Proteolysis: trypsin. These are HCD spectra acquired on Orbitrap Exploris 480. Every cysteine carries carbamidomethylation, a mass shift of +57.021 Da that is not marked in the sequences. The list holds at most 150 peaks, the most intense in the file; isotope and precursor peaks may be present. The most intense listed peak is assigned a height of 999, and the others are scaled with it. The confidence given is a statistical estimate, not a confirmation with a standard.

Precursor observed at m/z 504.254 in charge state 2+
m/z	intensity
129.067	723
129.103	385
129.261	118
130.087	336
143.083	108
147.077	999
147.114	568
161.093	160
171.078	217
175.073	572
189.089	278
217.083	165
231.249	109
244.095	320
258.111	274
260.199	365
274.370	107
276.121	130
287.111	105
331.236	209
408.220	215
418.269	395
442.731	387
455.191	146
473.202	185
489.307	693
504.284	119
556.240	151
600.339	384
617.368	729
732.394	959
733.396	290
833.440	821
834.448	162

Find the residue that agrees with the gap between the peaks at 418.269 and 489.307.
Gap 71.038: alanine (A), residue mass 71.037.

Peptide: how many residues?
Residue count: 10.

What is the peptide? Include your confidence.
* SSTDQASAIK - very strong

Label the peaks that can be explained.
- 129.103: y1-H2O
- 130.087: y1-NH3
- 147.077: a2
- 147.114: y1
- 161.093: ST-CO internal
- 171.078: ST-H2O internal
- 175.073: b2
- 189.089: ST internal
- 217.083: TD internal
- 244.095: DQ internal
- 258.111: b3-H2O
- 260.199: y2
- 276.121: b3
- 331.236: y3
- 408.220: y8-H2O(2+)
- 418.269: y4
- 489.307: y5
- 600.339: y6-NH3
- 617.368: y6
- 732.394: y7
- 733.396: y7 iso1
- 833.440: y8
- 834.448: y8 iso1

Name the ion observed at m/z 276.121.
The annotation at m/z 276.121 is b3, which stands for the first 3 residues (SST), charge 1+.